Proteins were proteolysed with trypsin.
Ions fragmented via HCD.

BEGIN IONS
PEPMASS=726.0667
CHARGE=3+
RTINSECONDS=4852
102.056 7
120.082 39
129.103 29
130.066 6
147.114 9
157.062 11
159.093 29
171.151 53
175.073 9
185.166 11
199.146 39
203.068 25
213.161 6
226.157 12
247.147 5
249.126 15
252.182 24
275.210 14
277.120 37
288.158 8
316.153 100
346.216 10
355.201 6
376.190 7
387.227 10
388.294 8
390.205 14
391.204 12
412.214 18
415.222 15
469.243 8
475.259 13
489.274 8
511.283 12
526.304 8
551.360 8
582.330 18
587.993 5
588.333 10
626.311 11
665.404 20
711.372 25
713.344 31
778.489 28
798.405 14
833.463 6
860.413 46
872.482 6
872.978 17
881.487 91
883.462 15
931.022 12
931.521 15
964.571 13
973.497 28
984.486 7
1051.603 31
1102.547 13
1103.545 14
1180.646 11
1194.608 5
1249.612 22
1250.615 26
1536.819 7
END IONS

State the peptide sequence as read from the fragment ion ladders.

The neutral mass is 2175.178 Da for the 3+ precursor at m/z 726.0667.

y-ion ladder, read starting at the C-terminus, from H2O plus a proton (19.018):
y1 147.114: +128.096 = K
y2 275.210: +128.096 = K
y3 388.294: +113.084 = L/I
y4 551.360: +163.066 = Y
y5 665.404: +114.044 = N
y6 778.489: +113.085 = L/I
y7 964.571: +186.082 = W
y8 1051.603: +87.032 = S
y9 1180.646: +129.043 = E
y? 1536.819: +356.173 = unidentified residues
Delta mass, final y ion to intact peptide (MH+): 639.37 = unidentified residues

Here is the b series, read from the N-terminus and starting from a proton (1.007):
b2 203.068: +202.061 = a gap that could be A + M, or D + S
b3 316.153: +113.085 = L/I
b4 415.222: +99.069 = V
b? 883.462: +468.240 = unidentified residues

b 415.222 plus y 1536.819 differs from the neutral mass plus two protons by 225.15 = a gap that could be K + P
b 883.462 plus y 1536.819 differs from the neutral mass plus two protons by 243.09 = a gap that could be D + Q, or E + N, or G + W
b 883.462 plus y 1180.646 differs from the neutral mass plus two protons by 113.08 = L/I

Partial sequence: <202.061>LV<225.15><243.09>LESWLNYLKK. L stands for leucine or isoleucine, which have the same mass.

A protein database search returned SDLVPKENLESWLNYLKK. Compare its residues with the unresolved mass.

SD accounts for the 202.061 gap (calc. 202.059).
PK accounts for the 225.15 gap (calc. 225.148).
EN accounts for the 243.09 gap (calc. 243.086).
The peptide's calculated mass is 2175.158 Da.

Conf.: confident
Peaks accounted for: 102.056 -> imm E, 129.103 -> y1-H2O, 147.114 -> y1, 159.093 -> imm W, 175.073 -> a2, 185.166 -> int(LV-CO), 203.068 -> b2, 213.161 -> int(LV), 226.157 -> int(PK), 275.210 -> y2, 288.158 -> a3, 316.153 -> b3, 355.201 -> int(PKE), 387.227 -> a4, 388.294 -> y3, 391.204 -> int(LNY), 415.222 -> b4, 469.243 -> int(PKEN), 526.304 -> y8^2, 551.360 -> y4, 582.330 -> int(PKENL), 665.404 -> y5, 711.372 -> int(PKENLE), 778.489 -> y6, 872.482 -> y14-H2O^2, 872.978 -> y14-NH3^2, 881.487 -> y14^2, 883.462 -> b8, 931.022 -> y15^2, 931.521 -> y15^2 isotope, 964.571 -> y7, 1051.603 -> y8, 1180.646 -> y9, 1194.608 -> b11-H2O, 1536.819 -> y12